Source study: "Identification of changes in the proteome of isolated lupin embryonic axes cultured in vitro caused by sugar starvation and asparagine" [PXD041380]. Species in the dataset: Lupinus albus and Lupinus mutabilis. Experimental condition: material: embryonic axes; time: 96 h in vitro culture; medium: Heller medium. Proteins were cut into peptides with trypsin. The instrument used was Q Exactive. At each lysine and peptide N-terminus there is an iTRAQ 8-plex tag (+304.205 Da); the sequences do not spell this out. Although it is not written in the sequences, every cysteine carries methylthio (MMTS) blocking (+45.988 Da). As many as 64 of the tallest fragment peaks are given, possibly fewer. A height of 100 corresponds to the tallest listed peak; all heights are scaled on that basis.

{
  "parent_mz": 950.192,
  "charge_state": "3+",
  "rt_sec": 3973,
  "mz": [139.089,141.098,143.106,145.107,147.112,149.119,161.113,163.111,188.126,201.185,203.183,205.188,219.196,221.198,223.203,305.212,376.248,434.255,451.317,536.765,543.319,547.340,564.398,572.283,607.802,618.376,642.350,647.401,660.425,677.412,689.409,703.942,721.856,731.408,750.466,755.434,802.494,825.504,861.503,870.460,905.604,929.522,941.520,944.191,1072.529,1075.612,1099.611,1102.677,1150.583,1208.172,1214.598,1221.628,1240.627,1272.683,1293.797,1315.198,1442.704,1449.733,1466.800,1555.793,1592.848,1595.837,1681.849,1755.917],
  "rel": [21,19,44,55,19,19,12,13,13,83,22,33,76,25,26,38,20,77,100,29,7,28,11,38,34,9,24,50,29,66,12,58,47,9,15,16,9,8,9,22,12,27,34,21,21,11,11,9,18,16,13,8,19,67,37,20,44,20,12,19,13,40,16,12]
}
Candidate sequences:
- EHAIDSDAALDLPSKPEK - 90%
Mods: only the fixed ones
Chemical formula: C104[13C]21H206N31[15N]3O40
Monoisotopic mass: 2847.5746 Da
Intensity explained: 44%
Backbone bonds with an ion: 11 of 17
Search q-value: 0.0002
Measured neutral mass: 2847.554 Da
Residues the ladder does not order: H2-A3, S6-D7, L10-D11, P13-K15, P16-E17
Peak annotations: {"451.317": "y1+", "434.255": "b1+", "677.412": "y3+", "703.942": "y7++", "647.401": "y6++", "721.856": "b11++", "1442.704": "b11+", "305.212": "cleaved tag", "572.283": "b8++", "1293.797": "y6+", "607.802": "b9++", "536.765": "b7++", "642.350": "b3+", "870.460": "b5+", "1072.529": "b7+", "944.191": "parent-H2O+++", "1555.793": "b12+", "755.434": "b4+", "1208.172": "y17++", "1214.598": "b9+", "543.319": "a2+"}